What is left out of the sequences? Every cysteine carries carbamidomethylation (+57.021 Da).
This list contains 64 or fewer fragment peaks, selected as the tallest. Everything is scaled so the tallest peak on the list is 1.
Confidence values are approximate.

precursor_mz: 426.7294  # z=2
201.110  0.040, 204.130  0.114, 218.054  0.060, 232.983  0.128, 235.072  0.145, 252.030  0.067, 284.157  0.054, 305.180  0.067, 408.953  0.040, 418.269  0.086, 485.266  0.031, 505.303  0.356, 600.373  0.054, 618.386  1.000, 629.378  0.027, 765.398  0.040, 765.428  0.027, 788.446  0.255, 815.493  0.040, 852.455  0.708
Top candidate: SM[+15.9949]LSLTGK
Estimated probability: 99%
Competing matches: none close
Modifications: oxidation on M2
Elemental formula: C35H65N9O13S
Precursor mass error: +2.3 ppm
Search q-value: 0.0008
Stretches of unproven order: T6-K8
Peak identities: 235.072 b2, 305.180 y3, 418.269 y4, 505.303 y5, 600.373 y6-H2O, 618.386 y6, 765.428 y7, 852.455 prec

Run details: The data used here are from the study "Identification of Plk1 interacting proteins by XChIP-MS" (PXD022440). The sample was taken from Xenopus laevis. Recorded for this sample: material: chromatin immunoprecipitate from sperm nuclei replicated in egg extract; extract: formaldehyde cross-linked chromatin immunoprecipitation, in-gel tryptic digest. Enzyme: trypsin. Spectrometer: TripleTOF 4600.